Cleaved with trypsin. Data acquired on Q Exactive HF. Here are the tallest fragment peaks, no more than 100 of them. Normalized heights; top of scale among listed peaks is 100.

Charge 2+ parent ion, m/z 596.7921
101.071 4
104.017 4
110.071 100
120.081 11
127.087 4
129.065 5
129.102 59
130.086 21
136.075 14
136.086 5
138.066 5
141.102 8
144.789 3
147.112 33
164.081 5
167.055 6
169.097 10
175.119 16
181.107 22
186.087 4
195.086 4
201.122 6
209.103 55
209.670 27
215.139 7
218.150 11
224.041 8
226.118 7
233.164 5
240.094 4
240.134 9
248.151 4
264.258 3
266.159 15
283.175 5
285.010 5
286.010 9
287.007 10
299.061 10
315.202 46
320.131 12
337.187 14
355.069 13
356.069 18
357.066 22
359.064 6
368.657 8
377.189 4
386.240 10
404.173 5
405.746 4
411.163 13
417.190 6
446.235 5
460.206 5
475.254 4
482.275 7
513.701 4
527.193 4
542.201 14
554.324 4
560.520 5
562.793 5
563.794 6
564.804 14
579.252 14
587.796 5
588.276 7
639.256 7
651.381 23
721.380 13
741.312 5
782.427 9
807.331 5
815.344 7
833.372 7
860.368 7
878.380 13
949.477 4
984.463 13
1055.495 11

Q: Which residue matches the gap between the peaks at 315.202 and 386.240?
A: Observed 71.038, residue mass 71.037, matched to alanine (A).

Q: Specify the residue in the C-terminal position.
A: The residue is lysine (K).

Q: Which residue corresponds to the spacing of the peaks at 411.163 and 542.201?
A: The spacing of 131.038 matches methionine (M), whose residue mass is 131.040.

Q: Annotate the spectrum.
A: 147.112 is y1 +K; 218.150 is y2 +A; 315.202 is y3 +P; 386.240 is y4 +A; 554.324 is y6 +PA; 651.381 is y7 +P; 782.427 is y8 +M; 209.103 is b2 +HA; 411.163 is b4 +SD; 542.201 is b5 +M; 639.256 is b6 +P; 320.131 is b6++; 368.657 is b7++ +P; 807.331 is b8 +A; 404.173 is b8++; 878.380 is b9 +A; 129.102 is y1-H2O; 130.086 is y1-NH3; 201.122 is y2-NH3; 860.368 is b9-H2O; 181.107 is a2; 587.796 is parent-H2O++; 588.276 is parent-NH3++; 141.102 is internal-PA-CO; 169.097 is internal-PA; 240.134 is internal-PAA; 337.187 is internal-PPAA; 110.071 is immonium H

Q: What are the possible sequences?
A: HASDMPPAAPAK (high)